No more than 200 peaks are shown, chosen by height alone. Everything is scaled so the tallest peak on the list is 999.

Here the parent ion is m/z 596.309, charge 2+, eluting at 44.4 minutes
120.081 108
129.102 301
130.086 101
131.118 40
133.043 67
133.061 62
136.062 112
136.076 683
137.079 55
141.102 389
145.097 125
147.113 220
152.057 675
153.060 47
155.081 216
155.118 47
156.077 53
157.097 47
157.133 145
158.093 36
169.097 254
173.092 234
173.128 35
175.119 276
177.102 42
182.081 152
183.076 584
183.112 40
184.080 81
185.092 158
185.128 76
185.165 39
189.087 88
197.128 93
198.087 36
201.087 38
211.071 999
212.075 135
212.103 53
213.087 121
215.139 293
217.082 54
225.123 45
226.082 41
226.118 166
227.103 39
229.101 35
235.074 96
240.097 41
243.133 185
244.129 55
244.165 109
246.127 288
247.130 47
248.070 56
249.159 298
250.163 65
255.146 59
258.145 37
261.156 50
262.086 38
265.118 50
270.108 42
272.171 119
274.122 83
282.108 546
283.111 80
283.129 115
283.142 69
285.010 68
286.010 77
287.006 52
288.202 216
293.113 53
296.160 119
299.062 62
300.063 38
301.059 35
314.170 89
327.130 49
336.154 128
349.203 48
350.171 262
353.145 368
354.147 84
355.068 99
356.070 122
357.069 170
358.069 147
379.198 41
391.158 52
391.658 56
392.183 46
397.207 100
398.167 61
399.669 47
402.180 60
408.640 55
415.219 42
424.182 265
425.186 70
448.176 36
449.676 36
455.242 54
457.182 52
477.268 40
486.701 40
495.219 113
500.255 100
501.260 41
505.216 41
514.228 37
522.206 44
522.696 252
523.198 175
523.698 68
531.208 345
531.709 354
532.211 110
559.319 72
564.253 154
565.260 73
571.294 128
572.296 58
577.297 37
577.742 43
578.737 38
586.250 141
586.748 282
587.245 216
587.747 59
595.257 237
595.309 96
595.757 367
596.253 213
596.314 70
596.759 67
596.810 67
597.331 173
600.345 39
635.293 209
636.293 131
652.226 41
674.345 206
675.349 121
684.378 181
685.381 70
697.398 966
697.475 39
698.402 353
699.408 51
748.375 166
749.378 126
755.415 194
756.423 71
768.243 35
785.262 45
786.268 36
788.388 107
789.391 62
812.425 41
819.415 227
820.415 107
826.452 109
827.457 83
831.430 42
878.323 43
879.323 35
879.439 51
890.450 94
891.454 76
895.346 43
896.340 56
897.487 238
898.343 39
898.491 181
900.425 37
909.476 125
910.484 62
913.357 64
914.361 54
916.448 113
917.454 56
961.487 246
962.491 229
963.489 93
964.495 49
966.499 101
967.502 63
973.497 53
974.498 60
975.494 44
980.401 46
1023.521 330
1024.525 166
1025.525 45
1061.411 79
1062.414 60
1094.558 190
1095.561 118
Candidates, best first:
  PAGGPDPSLQPR (secure, 99%)
Calculated monoisotopic mass: 1190.6044 Da; Explained intensity: 17%; Bond coverage: 9 of 11; Observed mass: 1190.603 Da; Stretches of unproven order: S8-Q10
What each peak is: y1 (175.119); y2 (272.171); y5 (600.345); y6 (697.398); y6^2+ (349.203); y7 (812.425); y8 (909.476); y8^2+ (455.242); y9 (966.499); y10 (1023.521); y11 (1094.558); b2 (169.097); b3 (226.118); b4 (283.142); b6 (495.219); y1-NH3 (158.093); y2-NH3 (255.146); a2 (141.102); y6 M+1 (698.402); y6 M+2 (699.408); y8 M+1 (910.484); y9 M+1 (967.502); y10 M+1 (1024.525); y10 M+2 (1025.525); y11 M+1 (1095.561)

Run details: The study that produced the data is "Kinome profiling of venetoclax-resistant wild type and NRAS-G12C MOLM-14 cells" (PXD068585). Sample source (organism): Homo sapiens. Proteolytic enzyme: trypsin. For these measurements the instrument was Q Exactive HF and fragmentation was done by HCD.